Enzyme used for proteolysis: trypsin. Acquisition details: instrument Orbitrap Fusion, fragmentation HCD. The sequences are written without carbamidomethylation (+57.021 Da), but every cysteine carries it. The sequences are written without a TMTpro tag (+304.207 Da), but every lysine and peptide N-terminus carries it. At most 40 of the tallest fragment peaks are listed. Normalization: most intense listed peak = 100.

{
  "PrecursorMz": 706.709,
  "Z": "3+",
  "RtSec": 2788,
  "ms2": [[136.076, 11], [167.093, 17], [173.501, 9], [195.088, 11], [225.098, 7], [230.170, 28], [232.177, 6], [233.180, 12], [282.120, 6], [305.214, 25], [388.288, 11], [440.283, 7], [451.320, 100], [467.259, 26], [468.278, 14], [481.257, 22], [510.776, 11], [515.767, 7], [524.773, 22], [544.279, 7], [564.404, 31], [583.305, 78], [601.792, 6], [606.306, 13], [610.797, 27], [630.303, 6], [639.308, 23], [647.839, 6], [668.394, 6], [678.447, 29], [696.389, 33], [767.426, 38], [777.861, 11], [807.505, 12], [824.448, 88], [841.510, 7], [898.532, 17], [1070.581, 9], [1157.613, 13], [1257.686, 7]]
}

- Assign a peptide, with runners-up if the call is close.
  YDIAGHSGDGYNIK (99%)

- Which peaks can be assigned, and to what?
  136.076  immonium Y
167.093  GH-CO internal
195.088  GH internal
225.098  HS internal
282.120  GHS internal
305.214  intact tag
440.283  a1
451.320  y1
468.278  b1
481.257  b6^2
515.767  b7-H2O^2
524.773  b7^2
544.279  b8-H2O^2
564.404  y2
583.305  b2
601.792  b9-H2O^2
610.797  b9^2
630.303  b10-H2O^2
639.308  b10^2
647.839  y9^2
668.394  a3
678.447  y3
696.389  b3
767.426  b4
777.861  b12^2
824.448  b5
841.510  y4
898.532  y5
1070.581  y7
1157.613  y8

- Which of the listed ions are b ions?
  b1, b2, b3, b4, b5, b6, b7, b9, b10 and b12.

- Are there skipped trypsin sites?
  It has none.

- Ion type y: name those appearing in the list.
  y1, y2, y3, y4, y5, y7, y8 and y9.

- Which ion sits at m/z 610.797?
  Assignment for m/z 610.797: b9^2, i.e. the first 9 residues (YDIAGHSGD), charge 2+.